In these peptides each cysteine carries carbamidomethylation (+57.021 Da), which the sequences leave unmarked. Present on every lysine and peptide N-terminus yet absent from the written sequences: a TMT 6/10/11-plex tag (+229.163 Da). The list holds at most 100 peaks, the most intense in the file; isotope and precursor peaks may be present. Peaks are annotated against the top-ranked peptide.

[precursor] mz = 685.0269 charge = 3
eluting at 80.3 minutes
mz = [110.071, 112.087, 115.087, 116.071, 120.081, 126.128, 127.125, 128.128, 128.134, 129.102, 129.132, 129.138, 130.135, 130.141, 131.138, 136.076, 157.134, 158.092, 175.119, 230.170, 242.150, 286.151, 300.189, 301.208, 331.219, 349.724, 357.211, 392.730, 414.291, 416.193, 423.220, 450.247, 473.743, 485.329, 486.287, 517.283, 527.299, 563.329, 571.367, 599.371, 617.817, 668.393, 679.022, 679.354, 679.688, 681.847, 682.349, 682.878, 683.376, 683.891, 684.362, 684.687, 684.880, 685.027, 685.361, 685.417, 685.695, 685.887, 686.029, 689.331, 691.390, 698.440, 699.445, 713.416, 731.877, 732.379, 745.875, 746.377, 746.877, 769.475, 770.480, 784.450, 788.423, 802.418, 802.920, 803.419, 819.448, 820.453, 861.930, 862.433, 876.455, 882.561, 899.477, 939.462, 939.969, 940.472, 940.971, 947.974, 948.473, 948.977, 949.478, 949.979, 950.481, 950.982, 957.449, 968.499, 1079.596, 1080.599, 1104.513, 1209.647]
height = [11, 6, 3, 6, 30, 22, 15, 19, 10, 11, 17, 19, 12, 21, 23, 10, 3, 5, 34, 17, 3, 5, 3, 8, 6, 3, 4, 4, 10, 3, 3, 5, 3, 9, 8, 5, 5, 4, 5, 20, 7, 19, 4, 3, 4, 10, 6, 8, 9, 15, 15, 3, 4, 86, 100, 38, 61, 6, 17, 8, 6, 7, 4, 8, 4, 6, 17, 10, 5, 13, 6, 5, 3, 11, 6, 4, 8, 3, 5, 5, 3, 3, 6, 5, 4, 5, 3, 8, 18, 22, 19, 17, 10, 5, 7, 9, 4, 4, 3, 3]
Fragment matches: y_1 = 175.119, y_3 = 450.247, y_4 = 563.329, y_5 = 691.390, y_6 = 819.448, y_8 = 1079.596, y_10^2+ = 682.878, y_14^2+ = 861.930, b_1 = 331.219, b_3 = 517.283, b_5 = 689.331, b_6^2+ = 423.220, b_9^2+ = 617.817, b_10^2+ = 681.847, b_11^2+ = 745.875, b_12^2+ = 802.418, y_1-NH3 = 158.092, y_2-NH3 = 286.151, y_11-NH3^2+ = 731.877, b_7-NH3 = 957.449, b_8-NH3 = 1104.513, prec-H2O^3+ = 679.022, prec^3+ = 685.027, Imm-R-NH3 = 112.087, Imm-F = 120.081, tag ion = 230.170, reporter = 126.128, reporter = 127.125, reporter = 128.128, reporter = 128.134, reporter = 129.132, reporter = 129.138, reporter = 130.135, reporter = 130.141, reporter = 131.138, prec-H2O^3+ 13C = 679.354, prec-H2O^3+ 13C2 = 679.688, b_10^2+ 13C = 682.349, y_10^2+ 13C = 683.376, prec^3+ 13C = 685.361, prec^3+ 13C2 = 685.695, prec^3+ 13C3 = 686.029, y_11-NH3^2+ 13C = 732.379, b_11^2+ 13C = 746.377, b_11^2+ 13C2 = 746.877, b_12^2+ 13C = 802.920, b_12^2+ 13C2 = 803.419, y_6 13C = 820.453, y_14^2+ 13C = 862.433, y_8 13C = 1080.599
Leading candidate: TGEGDREFLQQIFQR [confident]
Calculated monoisotopic mass: 2052.0591 Da | Precursor error: -0.1 ppm | Intensity explained: 63% | Observed mass: 2052.059 Da

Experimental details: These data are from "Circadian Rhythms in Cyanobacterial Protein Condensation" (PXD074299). Organism: Synechococcus elongatus PCC 7942 = FACHB-805. Conditions of this sample: strain: PCC 7942; time: dawn; extract: insoluble pellet fraction. The proteins were cleaved with trypsin. The spectra come from Orbitrap Fusion Lumos, and fragmentation was by HCD.